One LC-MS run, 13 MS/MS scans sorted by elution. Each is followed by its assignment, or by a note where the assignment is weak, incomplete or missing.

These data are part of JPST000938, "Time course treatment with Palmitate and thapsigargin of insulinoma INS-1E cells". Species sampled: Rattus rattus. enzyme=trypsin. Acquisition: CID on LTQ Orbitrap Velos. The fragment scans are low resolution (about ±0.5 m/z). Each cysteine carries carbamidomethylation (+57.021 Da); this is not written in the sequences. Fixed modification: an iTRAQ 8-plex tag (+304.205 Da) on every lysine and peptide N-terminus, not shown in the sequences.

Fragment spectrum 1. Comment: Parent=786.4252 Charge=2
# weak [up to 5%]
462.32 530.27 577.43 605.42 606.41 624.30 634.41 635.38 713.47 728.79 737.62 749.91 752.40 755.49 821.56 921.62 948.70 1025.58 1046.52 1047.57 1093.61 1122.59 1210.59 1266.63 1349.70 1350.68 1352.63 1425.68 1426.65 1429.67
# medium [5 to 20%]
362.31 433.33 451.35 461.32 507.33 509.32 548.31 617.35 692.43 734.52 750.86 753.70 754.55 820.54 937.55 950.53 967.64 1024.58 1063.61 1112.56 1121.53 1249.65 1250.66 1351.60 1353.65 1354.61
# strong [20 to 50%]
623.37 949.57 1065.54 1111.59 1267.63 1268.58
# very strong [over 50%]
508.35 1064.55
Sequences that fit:
  GVSSGQEN(+0.98)GK (99%)
Mass error: -3.4 ppm
Bonds covered: 9 of 9
Measured neutral mass: 1570.836 Da
Marked peaks: 1064.55 [b8+]; 508.35 [y2+]; 1065.54 [b8+ 13C]; 949.57 [b7+]; 1111.59 [y8+]; 623.37 [y3+]; 461.32 [b2+]; 509.32 [y2+ 13C]; 362.31 [b1+]; 820.54 [b6+]; 433.33 [a2+ or y1-H2O+]; 950.53 [b7+ 13C]; 937.55 [y6+]; 1112.56 [y8+ 13C]; 1024.58 [y7+]; 548.31 [b3+]; 1121.53 [b9+]; 451.35 [y1+]; 734.52 [y4-H2O+]; 617.35 [b4-H2O+]; 692.43 [b5+]; 752.40 [y4+]; 530.27 [b3-H2O+]; 635.38 [b4+]; 1046.52 [b8-H2O+]; 1210.59 [y9+]; 605.42 [y3-H2O+]; 624.30 [y3+ 13C]; 821.56 [b6+ 13C]; 462.32 [b2+ 13C]; 1025.58 [y7+ 13C]; 1122.59 [b9+ 13C]

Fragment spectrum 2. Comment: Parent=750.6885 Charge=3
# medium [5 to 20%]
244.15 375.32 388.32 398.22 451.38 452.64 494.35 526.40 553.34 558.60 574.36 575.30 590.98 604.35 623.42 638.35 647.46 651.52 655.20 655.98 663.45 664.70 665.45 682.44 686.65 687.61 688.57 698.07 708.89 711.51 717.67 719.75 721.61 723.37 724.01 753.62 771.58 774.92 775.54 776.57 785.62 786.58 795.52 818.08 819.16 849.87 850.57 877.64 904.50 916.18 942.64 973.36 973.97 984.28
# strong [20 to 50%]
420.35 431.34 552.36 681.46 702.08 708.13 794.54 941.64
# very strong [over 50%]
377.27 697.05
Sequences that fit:
  DAMHEM(+31.99)EEM(+15.99)IETK (50%)
  DAM(+31.99)HEMEEM(+15.99)IETK (35%)
  something unlisted (15%)
The fragments leave the site open.
Measured neutral mass: 2249.044 Da
Marked peaks under the best match: 681.46 [y3+]; 552.36 [y2+]; 794.54 [y4+]; 420.35 [b1+]; 941.64 [y5+]; 451.38 [y1+]; 590.98 [b7++]; 655.20 [b8++]; 785.62 [b10++]; 663.45 [y3-H2O+]; 849.87 [b11++]; 682.44 [y3+ 13C]; 604.35 [b3-H2O+]; 553.34 [y2+ 13C]; 526.40 [b6++]; 795.52 [y4+ 13C]; 916.18 [y12++]; 942.64 [y5+ 13C]

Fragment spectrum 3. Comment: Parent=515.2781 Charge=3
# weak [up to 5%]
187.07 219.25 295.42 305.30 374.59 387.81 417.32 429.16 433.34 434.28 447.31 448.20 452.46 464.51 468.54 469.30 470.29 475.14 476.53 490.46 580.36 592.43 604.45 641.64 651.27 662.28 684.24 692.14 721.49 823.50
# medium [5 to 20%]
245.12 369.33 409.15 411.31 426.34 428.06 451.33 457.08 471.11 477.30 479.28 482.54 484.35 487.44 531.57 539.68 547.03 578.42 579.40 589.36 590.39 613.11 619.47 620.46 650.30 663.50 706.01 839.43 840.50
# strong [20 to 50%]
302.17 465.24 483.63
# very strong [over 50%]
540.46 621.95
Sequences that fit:
  KNDIYGE(-18.01)D (75%)
  KNDIYGED(-18.01) (15%)
The fragments leave the site open.
Measured neutral mass: 1542.812 Da
Marked peaks under the best match: 621.95 [b5++]; 540.46 [b4++]; 465.24 [y4+]; 483.63 [b3++]; 302.17 [y3+]; 613.11 [b5-H2O++]; 706.01 [b7++]; 369.33 [b1++]; 245.12 [y2+]

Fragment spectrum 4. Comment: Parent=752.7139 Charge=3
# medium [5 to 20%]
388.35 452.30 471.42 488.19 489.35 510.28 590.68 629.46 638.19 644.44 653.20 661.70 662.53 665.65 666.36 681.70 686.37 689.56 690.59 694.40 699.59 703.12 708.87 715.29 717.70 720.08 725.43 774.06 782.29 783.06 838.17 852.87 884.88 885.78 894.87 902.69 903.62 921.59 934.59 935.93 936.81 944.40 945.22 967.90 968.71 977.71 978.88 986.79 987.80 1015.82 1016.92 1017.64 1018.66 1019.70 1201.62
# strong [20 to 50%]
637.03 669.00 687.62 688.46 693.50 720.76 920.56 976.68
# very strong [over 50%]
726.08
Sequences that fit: unidentified
Measured neutral mass: 2255.120 Da

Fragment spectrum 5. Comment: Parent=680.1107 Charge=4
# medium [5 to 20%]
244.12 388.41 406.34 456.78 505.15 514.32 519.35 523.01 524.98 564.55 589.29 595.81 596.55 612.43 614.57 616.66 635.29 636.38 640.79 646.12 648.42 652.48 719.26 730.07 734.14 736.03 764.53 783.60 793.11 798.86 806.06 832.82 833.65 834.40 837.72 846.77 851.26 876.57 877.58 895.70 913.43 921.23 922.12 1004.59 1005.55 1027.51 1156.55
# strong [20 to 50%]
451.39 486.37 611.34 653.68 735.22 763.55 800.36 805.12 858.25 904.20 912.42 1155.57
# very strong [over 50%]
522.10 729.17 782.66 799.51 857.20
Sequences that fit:
  TLEDLQDEYDFKCK selected as M+1 (95%)
Bonds covered: 12 of 13
Measured neutral mass: 2716.414 Da (M+1 peak)
Marked peaks: 857.20 [y8++]; 799.51 [y7++]; 735.22 [y6++]; 763.55 [b4+]; 611.34 [y2+]; 653.68 [y5++]; 451.39 [y1+]; 921.23 [y9++]; 764.53 [b4+ 13C]; 876.57 [b5+]; 648.42 [b3+]; 519.35 [b2+]; 1004.59 [b6+]; 877.58 [b5+ 13C]; 614.57 [y9+++]; 406.34 [b1+]; 612.43 [y2+ 13C]; 1005.55 [b6+ 13C]; 837.72 [b11++]

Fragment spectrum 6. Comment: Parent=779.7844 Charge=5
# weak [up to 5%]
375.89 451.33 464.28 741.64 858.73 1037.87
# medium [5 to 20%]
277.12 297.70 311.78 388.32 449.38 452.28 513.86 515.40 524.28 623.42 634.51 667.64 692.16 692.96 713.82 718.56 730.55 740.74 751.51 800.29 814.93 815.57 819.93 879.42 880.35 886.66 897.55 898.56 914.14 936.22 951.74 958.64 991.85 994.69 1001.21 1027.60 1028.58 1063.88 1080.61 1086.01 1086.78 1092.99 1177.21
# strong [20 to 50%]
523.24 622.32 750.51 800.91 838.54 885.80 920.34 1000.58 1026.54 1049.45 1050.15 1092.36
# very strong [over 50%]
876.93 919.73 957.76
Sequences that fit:
  M(+15.99)AVQFELEDLNMRPDPEPLLTEM(+31.99)IHEAAFR (25%)
  M(+15.99)AVQFELEDLNM(+31.99)RPDPEPLLTEMIHEAAFR (10%)
  something unlisted (65%)
The fragments leave the site open.
Measured neutral mass: 3893.886 Da
Marked peaks under the best match: 919.73 [y23+++]; 750.51 [b4+]; 622.32 [b3+]; 838.54 [y21+++]; 1049.45 [y26+++]; 1026.54 [b6+]; 523.24 [b2+]; 449.38 [b5++]; 452.28 [b1+]; 751.51 [b4+ 13C]; 1027.60 [b6+ 13C]; 513.86 [b6++]; 897.55 [b5+]; 311.78 [b3++]; 524.28 [b2+ 13C]; 623.42 [b3+ 13C]; 879.42 [b5-H2O+]; 464.28 [y4+]

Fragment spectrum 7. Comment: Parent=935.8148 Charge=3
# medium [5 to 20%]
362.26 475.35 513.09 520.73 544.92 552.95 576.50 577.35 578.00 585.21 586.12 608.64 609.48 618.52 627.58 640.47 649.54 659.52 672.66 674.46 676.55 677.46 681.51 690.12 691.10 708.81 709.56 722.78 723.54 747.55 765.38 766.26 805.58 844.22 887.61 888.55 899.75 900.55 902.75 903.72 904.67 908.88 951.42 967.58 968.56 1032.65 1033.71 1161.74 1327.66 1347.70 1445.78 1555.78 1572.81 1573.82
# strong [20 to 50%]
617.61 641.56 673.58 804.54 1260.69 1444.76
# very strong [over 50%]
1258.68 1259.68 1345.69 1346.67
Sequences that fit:
  GLTM(+15.99)LDH(+15.99)EQVSPEDLGAQFLIR (70%)
  something unlisted (30%)
Measured neutral mass: 2804.423 Da
Marked peaks: 1258.68 [y11+]; 1345.69 [y12+]; 1346.67 [y12+ 13C]; 804.54 [y7+]; 673.58 [y12++]; 1444.76 [y13+]; 617.61 [b8++]; 681.51 [b9++]; 900.55 [y8-NH3+]; 1032.65 [y9+]; 805.58 [y7+ 13C]; 1445.78 [y13+ 13C]; 676.55 [y5+]; 887.61 [b13++]; 951.42 [b6+]; 1033.71 [y9+ 13C]; 659.52 [y5-NH3+]; 765.38 [b11-H2O++]; 576.50 [b3+]; 1572.81 [y14+]; 552.95 [b7++]; 722.78 [y13++]; 1573.82 [y14+ 13C]; 747.55 [y6+]; 362.26 [b1+]; 475.35 [b2+]; 1555.78 [y14-NH3+]; 1161.74 [y10+]; 1327.66 [y12-H2O+]; 677.46 [y5+ 13C]

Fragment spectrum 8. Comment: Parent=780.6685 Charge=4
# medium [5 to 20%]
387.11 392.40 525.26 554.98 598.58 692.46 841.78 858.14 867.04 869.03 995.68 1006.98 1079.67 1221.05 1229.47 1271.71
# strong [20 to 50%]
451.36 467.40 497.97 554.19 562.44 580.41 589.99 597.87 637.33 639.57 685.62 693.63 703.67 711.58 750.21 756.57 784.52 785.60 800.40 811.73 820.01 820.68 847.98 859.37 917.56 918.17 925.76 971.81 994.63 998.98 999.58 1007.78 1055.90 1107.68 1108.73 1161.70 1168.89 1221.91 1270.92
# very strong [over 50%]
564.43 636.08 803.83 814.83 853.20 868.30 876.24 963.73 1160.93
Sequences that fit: unknown
Measured neutral mass: 3118.645 Da

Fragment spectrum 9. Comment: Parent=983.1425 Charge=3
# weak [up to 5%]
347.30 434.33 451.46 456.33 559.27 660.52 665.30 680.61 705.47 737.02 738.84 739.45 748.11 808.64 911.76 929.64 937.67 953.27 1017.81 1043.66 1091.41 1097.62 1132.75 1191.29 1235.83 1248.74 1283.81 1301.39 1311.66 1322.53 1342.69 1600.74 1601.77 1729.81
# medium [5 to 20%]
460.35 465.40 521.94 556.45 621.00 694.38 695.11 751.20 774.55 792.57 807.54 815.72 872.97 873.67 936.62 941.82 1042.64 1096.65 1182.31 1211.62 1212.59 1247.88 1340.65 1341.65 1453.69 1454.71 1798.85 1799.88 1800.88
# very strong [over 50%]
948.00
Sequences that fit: not identified
Measured neutral mass: 2946.406 Da

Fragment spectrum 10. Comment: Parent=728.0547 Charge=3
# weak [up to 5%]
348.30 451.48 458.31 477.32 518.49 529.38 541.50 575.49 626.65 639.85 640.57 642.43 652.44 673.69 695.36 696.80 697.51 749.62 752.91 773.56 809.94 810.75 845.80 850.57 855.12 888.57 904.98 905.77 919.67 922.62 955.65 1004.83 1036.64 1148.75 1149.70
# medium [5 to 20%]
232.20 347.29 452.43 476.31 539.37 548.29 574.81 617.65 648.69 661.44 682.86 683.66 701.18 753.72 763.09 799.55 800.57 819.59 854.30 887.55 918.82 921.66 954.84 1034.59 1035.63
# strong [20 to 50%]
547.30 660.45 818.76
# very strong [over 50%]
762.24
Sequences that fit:
  FSPLTANLM(+15.99)NLLAEN(+0.98)GR (95%)
Mass error: +0.7 ppm
Bonds covered: 14 of 16
Measured neutral mass: 2181.142 Da
Marked peaks: 762.24 [b11++]; 547.30 [y5+]; 818.76 [b12++]; 660.45 [y6+]; 918.82 [b14++]; 854.30 [b13++]; 476.31 [y4+]; 347.29 [y3+]; 452.43 [b1+]; 661.44 [y6+ 13C]; 887.55 [y8+]; 1035.63 [b7+]; 548.29 [y5+ 13C]; 232.20 [y2+]; 539.37 [b2+]; 921.66 [b6+]; 1034.59 [y9+]; 850.57 [b5+]; 773.56 [y7+]; 749.62 [b4+]; 1036.64 [b7+ 13C]; 888.57 [y8+ 13C]; 1148.75 [b8+]; 477.32 [y4+ 13C]; 458.31 [y4-H2O+]; 529.38 [y5-H2O+]; 642.43 [y6-H2O+]; 1149.70 [b8+ 13C]; 922.62 [b6+ 13C]

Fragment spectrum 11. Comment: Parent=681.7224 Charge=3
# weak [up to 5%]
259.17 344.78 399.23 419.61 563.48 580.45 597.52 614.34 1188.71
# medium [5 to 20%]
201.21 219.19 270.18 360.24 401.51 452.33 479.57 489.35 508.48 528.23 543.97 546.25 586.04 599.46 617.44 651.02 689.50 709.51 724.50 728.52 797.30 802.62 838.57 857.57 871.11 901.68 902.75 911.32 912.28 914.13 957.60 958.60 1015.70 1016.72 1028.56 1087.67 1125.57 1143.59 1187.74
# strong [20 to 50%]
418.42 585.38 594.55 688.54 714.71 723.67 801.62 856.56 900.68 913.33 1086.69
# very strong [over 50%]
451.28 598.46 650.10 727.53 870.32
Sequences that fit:
  QRVIRMVEM(+15.99)Q(+0.98)K (55%)
  something unlisted (45%)
Measured neutral mass: 2042.145 Da
Marked peaks: 451.28 [y1+]; 727.53 [y3+]; 650.10 [b8-H2O++]; 801.62 [b4+]; 723.67 [b9-H2O++]; 594.55 [b7++]; 856.56 [y4+]; 688.54 [b3+]; 1086.69 [y6+]; 543.97 [y6++]; 401.51 [b4++]; 728.52 [y3+ 13C]; 957.60 [b5+]; 452.33 [y1+ 13C]; 802.62 [b4+ 13C]; 797.30 [b10++ or y10-H2O++]; 857.57 [y4+ 13C]; 709.51 [y3-H2O+]; 1187.74 [b7+]; 1087.67 [y6+ 13C]; 958.60 [b5+ 13C]; 689.50 [b3+ 13C]; 838.57 [y4-H2O+]; 479.57 [b5++]; 1188.71 [b7+ 13C]; 344.78 [b3++]; 563.48 [y2-NH3+]; 580.45 [y2+]

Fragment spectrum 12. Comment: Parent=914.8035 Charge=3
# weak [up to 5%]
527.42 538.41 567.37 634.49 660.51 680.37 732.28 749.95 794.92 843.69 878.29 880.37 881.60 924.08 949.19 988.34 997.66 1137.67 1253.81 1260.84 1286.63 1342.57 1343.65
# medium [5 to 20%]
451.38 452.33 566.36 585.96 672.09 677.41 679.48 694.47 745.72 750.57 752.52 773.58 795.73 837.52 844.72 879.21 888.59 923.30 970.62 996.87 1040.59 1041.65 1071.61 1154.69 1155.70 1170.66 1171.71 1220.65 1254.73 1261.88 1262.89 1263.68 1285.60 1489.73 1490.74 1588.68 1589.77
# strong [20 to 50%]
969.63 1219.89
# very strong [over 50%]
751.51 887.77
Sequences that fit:
  M(+15.99)NLASSFVN(+0.98)GFVNAAFGQDK (98%)
Mass error: -2.1 ppm
Bonds covered: 16 of 19
Measured neutral mass: 2741.389 Da
Marked peaks: 887.77 [b14++]; 751.51 [y4+]; 969.63 [y6+]; 750.57 [b4+]; 923.30 [b15++]; 752.52 [y4+ 13C]; 1154.69 [y8+]; 566.36 [b2+ or y2+]; 451.38 [y1+]; 1170.66 [b8+]; 970.62 [y6+ 13C]; 745.72 [b11++]; 694.47 [y3+]; 679.48 [b3+]; 672.09 [b10++]; 1071.61 [b7+]; 837.52 [b5+]; 1040.59 [y7+]; 1489.73 [b11+]; 1155.70 [y8+ 13C]; 1041.65 [y7+ 13C]; 452.33 [b1+]; 1490.74 [b11+ 13C]; 1285.60 [b9+]; 677.41 [y3-NH3+]; 1171.71 [b8+ 13C]; 794.92 [b12++]; 1286.63 [b9+ 13C]; 1253.81 [y9+]; 680.37 [b3+ 13C]; 538.41 [a2+]

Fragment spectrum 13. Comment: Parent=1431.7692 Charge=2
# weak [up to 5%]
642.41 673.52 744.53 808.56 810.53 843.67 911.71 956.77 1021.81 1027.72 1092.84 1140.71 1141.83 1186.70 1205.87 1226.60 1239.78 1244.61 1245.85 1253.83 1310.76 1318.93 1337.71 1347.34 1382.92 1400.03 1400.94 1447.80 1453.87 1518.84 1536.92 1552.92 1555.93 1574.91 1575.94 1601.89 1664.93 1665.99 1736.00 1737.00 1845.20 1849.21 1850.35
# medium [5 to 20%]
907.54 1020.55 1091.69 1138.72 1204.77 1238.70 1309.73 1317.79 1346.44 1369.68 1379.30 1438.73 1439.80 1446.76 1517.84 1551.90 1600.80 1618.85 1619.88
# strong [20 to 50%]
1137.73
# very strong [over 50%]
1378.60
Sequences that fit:
  M(+15.99)GVEAVLALLEATPETP(+15.99)ACVVSLR (25%)
  M(+15.99)GVEAVLALLEATP(+15.99)ETPACVVSLR (10%)
  something unlisted (65%)
The fragments leave the site open.
Measured neutral mass: 2861.524 Da
Marked peaks under the best match: 1618.85 [b13+]; 1619.88 [b13+ 13C]; 1517.84 [b12+]; 1204.77 [b9+]; 1091.69 [b8+]; 1020.55 [b7+]; 1317.79 [b10+]; 1446.76 [b11+]; 1600.80 [b13-H2O+]; 907.54 [b6+]; 1447.80 [b11+ 13C]; 1518.84 [b12+ 13C]; 1205.87 [b9+ 13C]; 1318.93 [b10+ 13C]; 1601.89 [b13-H2O+ 13C]; 1244.61 [y11+]; 1186.70 [b9-H2O+]; 1092.84 [b8+ 13C]